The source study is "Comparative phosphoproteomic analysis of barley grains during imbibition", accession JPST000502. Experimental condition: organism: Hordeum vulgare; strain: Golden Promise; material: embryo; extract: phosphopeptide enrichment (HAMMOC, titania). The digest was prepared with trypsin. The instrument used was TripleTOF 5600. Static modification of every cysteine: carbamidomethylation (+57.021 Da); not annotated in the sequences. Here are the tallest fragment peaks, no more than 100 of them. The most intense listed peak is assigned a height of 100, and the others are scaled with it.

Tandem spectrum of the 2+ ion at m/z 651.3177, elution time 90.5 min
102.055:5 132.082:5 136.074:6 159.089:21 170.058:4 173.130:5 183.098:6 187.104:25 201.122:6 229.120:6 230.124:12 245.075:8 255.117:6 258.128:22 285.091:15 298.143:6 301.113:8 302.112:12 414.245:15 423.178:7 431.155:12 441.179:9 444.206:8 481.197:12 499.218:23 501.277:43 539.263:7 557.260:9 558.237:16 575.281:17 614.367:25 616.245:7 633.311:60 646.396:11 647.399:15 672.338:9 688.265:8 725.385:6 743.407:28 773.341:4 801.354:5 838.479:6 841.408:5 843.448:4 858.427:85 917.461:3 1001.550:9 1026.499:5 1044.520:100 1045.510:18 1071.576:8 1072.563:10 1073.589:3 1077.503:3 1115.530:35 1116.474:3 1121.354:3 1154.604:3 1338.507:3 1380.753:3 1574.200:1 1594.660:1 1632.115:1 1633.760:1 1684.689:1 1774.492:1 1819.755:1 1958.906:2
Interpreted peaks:
  414.245 y4
  501.277 y5
  614.367 y6
  743.407 y7
  858.427 y8
  1044.520 y9
  258.128 b2
  444.206 b3
  688.265 b5
  801.354 b6
  1115.530 b9
  725.385 y7-18
  841.408 y8-17
  1026.499 y9-18
  230.124 a2
  173.130 int IS-28
  201.122 int IS
  302.112 int WD
  431.155 int WDE
  102.055 imm. E
  159.089 imm. W
ID: AWWDEISARPA
Conf.: confident, 99%
Calculated monoisotopic mass: 1300.6200 Da
Error: +0.6 ppm
Backbone bonds with an ion: 7 of 10
Measured neutral mass: 1300.621 Da
Cleavage: one end was not made by the enzyme